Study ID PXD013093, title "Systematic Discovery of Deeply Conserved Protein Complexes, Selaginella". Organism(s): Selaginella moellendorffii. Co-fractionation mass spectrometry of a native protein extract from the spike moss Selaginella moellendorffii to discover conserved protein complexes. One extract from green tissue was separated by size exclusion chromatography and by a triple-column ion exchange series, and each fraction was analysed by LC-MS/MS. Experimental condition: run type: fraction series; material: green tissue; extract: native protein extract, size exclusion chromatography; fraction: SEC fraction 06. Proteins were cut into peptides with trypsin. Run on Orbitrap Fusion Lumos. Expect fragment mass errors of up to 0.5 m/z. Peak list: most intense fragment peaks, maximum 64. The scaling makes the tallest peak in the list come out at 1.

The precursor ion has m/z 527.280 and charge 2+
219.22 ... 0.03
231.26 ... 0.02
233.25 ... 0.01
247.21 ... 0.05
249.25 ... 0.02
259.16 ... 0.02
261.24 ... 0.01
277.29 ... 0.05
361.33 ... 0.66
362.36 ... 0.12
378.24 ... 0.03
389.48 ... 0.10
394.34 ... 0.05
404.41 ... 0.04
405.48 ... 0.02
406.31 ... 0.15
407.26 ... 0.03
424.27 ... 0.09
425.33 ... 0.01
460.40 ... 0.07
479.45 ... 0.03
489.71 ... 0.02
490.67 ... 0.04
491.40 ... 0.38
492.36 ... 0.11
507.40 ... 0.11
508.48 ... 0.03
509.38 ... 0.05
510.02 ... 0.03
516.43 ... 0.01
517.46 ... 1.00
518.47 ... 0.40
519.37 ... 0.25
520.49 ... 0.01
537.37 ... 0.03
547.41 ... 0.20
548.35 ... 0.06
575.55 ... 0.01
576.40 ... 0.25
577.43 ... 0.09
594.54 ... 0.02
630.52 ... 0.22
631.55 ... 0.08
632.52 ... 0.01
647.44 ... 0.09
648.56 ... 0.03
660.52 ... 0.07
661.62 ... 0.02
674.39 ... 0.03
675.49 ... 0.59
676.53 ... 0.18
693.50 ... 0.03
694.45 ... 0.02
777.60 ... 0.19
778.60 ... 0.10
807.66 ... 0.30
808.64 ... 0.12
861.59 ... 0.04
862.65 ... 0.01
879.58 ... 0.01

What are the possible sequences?
1) EFFIGVWR, 99%

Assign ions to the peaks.
y2 (361.33) | y3 (460.40) | y4 (517.46) | y5 (630.52) | y6 (777.60) | y6++ (389.48) | b2 (277.29) | b3 (424.27) | b4 (537.37) | b6 (693.50) | b7 (879.58) | b3-H2O (406.31) | b5-H2O (576.40) | b6-H2O (675.49) | b7-H2O (861.59) | a2 (249.25) | a4 (509.38) | y2 isotope (362.36) | b3 isotope (425.33) | b5-H2O isotope (577.43) | y5 isotope (631.55) | b6-H2O isotope (676.53) | y6 isotope (778.60) | b7-H2O isotope (862.65)

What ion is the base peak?
m/z 517.46 = y4; the last 4 residues (GVWR), charge 1+.